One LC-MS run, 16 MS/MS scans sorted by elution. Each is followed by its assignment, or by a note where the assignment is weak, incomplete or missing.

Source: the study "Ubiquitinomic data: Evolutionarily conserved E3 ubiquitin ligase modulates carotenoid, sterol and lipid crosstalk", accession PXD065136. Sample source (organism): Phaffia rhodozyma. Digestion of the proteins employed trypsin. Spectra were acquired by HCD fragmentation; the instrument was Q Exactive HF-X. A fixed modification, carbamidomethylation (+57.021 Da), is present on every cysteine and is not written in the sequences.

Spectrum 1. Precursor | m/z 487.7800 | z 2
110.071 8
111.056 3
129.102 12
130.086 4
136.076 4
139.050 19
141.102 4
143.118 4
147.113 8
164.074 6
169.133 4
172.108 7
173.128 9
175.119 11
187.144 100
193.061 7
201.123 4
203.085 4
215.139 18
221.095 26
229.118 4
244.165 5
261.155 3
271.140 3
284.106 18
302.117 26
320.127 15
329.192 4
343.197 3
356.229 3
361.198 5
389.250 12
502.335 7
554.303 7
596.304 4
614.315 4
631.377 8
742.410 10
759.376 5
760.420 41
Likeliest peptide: TIEELK(gg)K
ID confidence: toss-up, 60%
Runners-up: TIEEIK(gg)K, toss-up, 40%
These differ only by I and L, which have the same mass.
Fragment matches (top candidate): 147.113: y1, 389.250: y2, 502.335: y3, 631.377: y4, 760.420: y5, 215.139: b2, 129.102: y1-H2O, 130.086: y1-NH3, 742.410: y5-H2O, 187.144: a2, 356.229: int. LK(gg), 614.315: int. EELK(gg)

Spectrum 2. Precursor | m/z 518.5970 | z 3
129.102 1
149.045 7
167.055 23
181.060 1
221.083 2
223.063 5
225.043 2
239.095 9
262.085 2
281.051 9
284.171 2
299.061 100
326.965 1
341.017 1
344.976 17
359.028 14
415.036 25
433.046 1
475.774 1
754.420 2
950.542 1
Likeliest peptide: NM(ox)VDQPVK(gg)IDHK
ID confidence: very likely, 90%
Mods: oxidation on M2 and a diglycine remnant of ubiquitin on K8
Fragment matches: 284.171: y2, 754.420: y5, 950.542: y7, 475.774: y7++, 262.085: b2, 129.102: y1-H2O

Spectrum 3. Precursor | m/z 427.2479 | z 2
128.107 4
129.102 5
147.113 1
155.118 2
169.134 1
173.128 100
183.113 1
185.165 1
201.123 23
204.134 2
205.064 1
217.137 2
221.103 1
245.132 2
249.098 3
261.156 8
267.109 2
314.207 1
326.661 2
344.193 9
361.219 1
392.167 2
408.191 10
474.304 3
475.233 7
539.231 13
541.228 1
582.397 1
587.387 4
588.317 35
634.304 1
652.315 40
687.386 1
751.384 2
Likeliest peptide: EHLLVSR
ID confidence: very likely, 90%
Mods: none
Fragment matches: 361.219: y3, 474.304: y4, 587.387: y5, 267.109: b2, 344.193: y3-NH3, 249.098: b2-H2O
Probable second peptide in the scan: TVLMM(ox)GGK [z=2] - 147.113: y1, 201.123: b2, 204.134: y2, 261.156: y3, 314.207: b3, 408.191: y4, 539.231: y5, 652.315: y6, 751.384: y7

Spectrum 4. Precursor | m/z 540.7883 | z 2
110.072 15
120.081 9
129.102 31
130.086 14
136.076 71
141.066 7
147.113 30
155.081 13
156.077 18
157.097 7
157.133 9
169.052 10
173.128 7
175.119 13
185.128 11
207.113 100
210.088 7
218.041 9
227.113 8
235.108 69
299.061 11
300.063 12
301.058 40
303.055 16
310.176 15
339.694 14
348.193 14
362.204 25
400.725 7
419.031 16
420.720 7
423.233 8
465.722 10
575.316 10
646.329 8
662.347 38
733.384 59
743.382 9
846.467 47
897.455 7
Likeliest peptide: AYLASNVSQK
ID confidence: near certain, 99%
Mods: none
Fragment matches: 147.113: y1, 362.204: y3, 575.316: y5, 662.347: y6, 733.384: y7, 846.467: y8, 235.108: b2, 348.193: b3, 129.102: y1-H2O, 130.086: y1-NH3, 207.113: a2, 157.133: int. LA-CO, 185.128: int. LA, 136.076: Y immonium

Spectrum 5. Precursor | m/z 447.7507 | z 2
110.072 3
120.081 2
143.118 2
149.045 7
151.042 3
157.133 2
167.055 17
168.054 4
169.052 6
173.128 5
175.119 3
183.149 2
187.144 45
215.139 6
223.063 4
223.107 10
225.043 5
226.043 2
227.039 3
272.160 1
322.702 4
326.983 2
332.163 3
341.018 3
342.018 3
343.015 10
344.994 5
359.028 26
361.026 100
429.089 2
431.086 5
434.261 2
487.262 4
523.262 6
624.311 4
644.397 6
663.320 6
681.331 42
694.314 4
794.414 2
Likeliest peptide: SYPLVSTK
ID confidence: very likely, 90%
Mods: none
Fragment matches: 434.261: y4, 644.397: y6, 322.702: y6++, 223.107: a2
Probable second peptide in the scan: TLGTGSFGR [z=2] - 175.119: y1, 215.139: b2, 272.160: b3, 523.262: y5, 624.311: y6, 681.331: y7, 794.414: y8

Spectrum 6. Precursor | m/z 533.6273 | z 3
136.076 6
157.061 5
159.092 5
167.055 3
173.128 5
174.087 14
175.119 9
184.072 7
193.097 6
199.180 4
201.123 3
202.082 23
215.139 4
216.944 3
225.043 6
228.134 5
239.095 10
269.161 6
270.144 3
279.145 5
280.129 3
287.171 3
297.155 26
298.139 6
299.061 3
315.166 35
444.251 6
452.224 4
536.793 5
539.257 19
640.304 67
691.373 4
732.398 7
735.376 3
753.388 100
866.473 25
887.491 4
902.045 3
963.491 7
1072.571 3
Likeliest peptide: INWIANPVHK(gg)HR
ID confidence: very likely, 90%
Mods: a diglycine remnant of ubiquitin on K10
Fragment matches: 175.119: y1, 691.373: y4, 887.491: y6, 444.251: y6++, 1072.571: y8, 536.793: y8++, 228.134: b2, 159.092: W immonium
Probable second peptide in the scan: NSIITSYNR [z=2] - 202.082: b2, 315.166: b3, 452.224: y3, 539.257: y4, 640.304: y5, 753.388: y6, 866.473: y7

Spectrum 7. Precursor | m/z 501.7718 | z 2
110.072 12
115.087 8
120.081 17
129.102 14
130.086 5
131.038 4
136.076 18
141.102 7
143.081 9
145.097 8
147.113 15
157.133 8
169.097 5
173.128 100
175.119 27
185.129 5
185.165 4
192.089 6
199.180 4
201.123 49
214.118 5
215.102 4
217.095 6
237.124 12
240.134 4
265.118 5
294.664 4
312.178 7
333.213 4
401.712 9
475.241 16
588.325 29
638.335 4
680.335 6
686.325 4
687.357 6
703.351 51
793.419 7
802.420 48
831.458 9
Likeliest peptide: SLVDLYHR
ID confidence: near certain, 99%
Mods: none
Fragment matches: 175.119: y1, 312.178: y2, 475.241: y3, 588.325: y4, 294.664: y4++, 703.351: y5, 802.420: y6, 401.712: y6++, 201.123: b2, 686.325: y5-NH3, 173.128: a2, 215.102: int. VD, 110.072: H immonium, 136.076: Y immonium

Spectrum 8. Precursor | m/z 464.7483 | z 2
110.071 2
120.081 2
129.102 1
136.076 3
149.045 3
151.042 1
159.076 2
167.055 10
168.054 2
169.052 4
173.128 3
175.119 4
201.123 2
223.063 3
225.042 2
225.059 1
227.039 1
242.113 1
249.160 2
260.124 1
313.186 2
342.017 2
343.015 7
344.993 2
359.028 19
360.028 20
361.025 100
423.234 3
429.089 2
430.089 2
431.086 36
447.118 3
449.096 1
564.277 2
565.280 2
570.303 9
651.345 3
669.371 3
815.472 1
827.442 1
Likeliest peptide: TGTVFFTR
ID confidence: very likely, 90%
Mods: none
Fragment matches: 175.119: y1, 423.234: y3, 570.303: y4, 669.371: y5, 827.442: y7, 159.076: b2, 260.124: b3, 242.113: b3-H2O, 120.081: F immonium

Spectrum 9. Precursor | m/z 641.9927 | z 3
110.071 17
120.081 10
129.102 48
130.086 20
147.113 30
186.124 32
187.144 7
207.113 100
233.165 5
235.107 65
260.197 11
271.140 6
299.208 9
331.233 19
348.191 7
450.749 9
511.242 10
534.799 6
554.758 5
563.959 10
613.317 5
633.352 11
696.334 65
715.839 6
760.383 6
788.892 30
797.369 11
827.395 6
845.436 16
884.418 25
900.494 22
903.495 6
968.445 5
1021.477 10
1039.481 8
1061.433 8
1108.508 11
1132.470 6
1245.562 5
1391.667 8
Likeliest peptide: SFIGKPSVSHGSMYDALK
ID confidence: near certain, 99%
Mods: none
Fragment matches: 147.113: y1, 260.197: y2, 331.233: y3, 827.395: y7, 884.418: y8, 1021.477: y9, 511.242: y9++, 1108.508: y10, 554.758: y10++, 1391.667: y13, 696.334: y13++, 760.383: y14++, 788.892: y15++, 845.436: y16++, 563.959: y16+++, 235.107: b2, 348.191: b3, 903.495: b9, 797.369: b15++, 129.102: y1-H2O, 130.086: y1-NH3, 207.113: a2, 186.124: int. GK, 299.208: int. IGK, 110.071: H immonium, 120.081: F immonium

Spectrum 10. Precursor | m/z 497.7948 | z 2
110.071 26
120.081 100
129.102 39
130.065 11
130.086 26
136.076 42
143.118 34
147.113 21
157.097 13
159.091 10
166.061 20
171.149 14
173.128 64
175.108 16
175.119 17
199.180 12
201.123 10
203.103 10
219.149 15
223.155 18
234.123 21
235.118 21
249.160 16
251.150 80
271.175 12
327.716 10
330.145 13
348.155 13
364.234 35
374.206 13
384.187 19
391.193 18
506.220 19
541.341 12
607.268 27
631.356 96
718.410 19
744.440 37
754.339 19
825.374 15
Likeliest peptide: LHLPYVPR
ID confidence: very likely, 90%
Mods: none
Fragment matches: 175.119: y1, 631.356: y5, 744.440: y6, 251.150: b2, 364.234: b3, 223.155: a2, 374.206: int. LPY, 110.071: H immonium, 136.076: Y immonium

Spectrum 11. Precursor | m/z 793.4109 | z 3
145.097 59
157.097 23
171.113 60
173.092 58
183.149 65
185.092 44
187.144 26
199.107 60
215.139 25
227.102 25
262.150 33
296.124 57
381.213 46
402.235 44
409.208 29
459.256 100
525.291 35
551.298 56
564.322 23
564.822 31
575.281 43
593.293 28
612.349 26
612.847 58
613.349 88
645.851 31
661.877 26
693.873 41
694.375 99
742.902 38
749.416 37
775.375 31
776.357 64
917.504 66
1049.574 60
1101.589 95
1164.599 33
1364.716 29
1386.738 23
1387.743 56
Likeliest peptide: TASSPEITGAVSIDPTAQIHPSAK
ID confidence: toss-up, 60%
Fragment matches: 402.235: y4, 1049.574: y10, 525.291: y10++, 1164.599: y11, 1364.716: y13, 173.092: b2, 145.097: a2

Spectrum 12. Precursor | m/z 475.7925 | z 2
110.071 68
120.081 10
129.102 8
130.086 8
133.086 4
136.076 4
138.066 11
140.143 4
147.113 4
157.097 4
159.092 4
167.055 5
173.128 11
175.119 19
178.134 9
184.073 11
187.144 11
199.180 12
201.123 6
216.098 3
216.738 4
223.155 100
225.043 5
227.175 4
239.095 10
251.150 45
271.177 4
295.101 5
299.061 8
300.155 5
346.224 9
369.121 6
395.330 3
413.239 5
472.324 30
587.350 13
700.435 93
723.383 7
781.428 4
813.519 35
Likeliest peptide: HILDALLR
ID confidence: near certain, 99%
Mods: none
Fragment matches: 175.119: y1, 472.324: y4, 587.350: y5, 700.435: y6, 813.519: y7, 251.150: b2, 271.177: y2-NH3, 346.224: b3-H2O, 223.155: a2, 199.180: int. IL-CO, 227.175: int. IL, 300.155: int. LDA, 413.239: int. ILDA, 110.071: H immonium

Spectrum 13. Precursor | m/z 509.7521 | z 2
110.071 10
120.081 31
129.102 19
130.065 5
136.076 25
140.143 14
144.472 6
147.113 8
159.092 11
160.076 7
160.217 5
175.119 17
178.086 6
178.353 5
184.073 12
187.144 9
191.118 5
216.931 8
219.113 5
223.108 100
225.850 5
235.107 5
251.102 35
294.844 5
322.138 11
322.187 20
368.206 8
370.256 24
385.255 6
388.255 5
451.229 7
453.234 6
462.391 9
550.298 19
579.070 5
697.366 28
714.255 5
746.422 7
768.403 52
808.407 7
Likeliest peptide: SYAFVEFR
ID confidence: near certain, 99%
Mods: none
Fragment matches: 175.119: y1, 322.187: y2, 451.229: y3, 550.298: y4, 697.366: y5, 768.403: y6, 251.102: b2, 322.138: b3, 223.108: a2, 191.118: int. AF-CO, 219.113: int. AF, 235.107: int. YA, 120.081: F immonium, 136.076: Y immonium

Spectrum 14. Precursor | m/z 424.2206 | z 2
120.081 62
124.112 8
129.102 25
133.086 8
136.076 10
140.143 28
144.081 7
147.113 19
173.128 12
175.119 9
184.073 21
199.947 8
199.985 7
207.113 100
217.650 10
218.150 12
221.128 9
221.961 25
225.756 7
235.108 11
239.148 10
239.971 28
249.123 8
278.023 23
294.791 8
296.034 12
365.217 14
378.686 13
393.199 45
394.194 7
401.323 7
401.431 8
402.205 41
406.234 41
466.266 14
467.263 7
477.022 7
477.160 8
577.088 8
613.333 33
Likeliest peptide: SFFTFAK
ID confidence: near certain, 99%
Mods: none
Fragment matches: 147.113: y1, 218.150: y2, 365.217: y3, 466.266: y4, 613.333: y5, 235.108: b2, 129.102: y1-H2O, 207.113: a2, 120.081: F immonium

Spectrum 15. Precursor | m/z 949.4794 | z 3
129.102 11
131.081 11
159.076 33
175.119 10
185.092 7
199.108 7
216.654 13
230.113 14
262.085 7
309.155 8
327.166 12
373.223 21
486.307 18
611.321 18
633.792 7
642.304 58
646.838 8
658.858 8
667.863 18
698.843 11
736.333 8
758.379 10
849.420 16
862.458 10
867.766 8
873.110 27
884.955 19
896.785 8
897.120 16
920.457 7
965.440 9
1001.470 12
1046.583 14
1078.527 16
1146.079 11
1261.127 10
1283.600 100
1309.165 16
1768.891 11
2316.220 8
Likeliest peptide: SAAPTQSAGGHIPFKIPGQNETAYTFR
ID confidence: very likely, 90%
Mods: none
Fragment matches: 175.119: y1, 758.379: y6, 1001.470: y8, 1283.600: y11, 642.304: y11++, 698.843: y12++, 1768.891: y15, 884.955: y15++, 1146.079: y21++, 1309.165: y24++, 873.110: y24+++, 896.785: y25+++, 159.076: b2, 230.113: b3, 327.166: b4, 965.440: b11, 1078.527: b12, 633.792: y11-NH3++, 309.155: b4-H2O, 131.081: a2, 199.108: int. PT, 373.223: int. PFK, 486.307: int. IPFK, 897.120: y25+++ isotope

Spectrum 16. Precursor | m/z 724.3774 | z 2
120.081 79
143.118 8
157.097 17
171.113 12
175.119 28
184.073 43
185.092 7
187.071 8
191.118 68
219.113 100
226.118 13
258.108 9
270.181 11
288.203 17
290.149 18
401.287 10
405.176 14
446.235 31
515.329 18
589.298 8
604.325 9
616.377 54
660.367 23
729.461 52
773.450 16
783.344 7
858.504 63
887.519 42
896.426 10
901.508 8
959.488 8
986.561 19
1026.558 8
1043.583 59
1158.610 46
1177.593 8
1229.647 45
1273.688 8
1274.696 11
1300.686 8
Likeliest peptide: FAADGQELTNLLR
ID confidence: near certain, 99%
Mods: none
Fragment matches: 175.119: y1, 288.203: y2, 401.287: y3, 515.329: y4, 616.377: y5, 729.461: y6, 858.504: y7, 986.561: y8, 1043.583: y9, 1158.610: y10, 1229.647: y11, 1300.686: y12, 219.113: b2, 290.149: b3, 405.176: b4, 1026.558: y9-NH3, 191.118: a2, 187.071: int. AD, 258.108: int. QE, 120.081: F immonium
Probable second peptide in the scan: SPTCSIHIPQFQLTIPSSR [z=3] - 185.092: b2, 446.235: y4, 660.367: y6, 773.450: y7, 783.344: b7, 896.426: b8, 901.508: y8, 1273.688: y11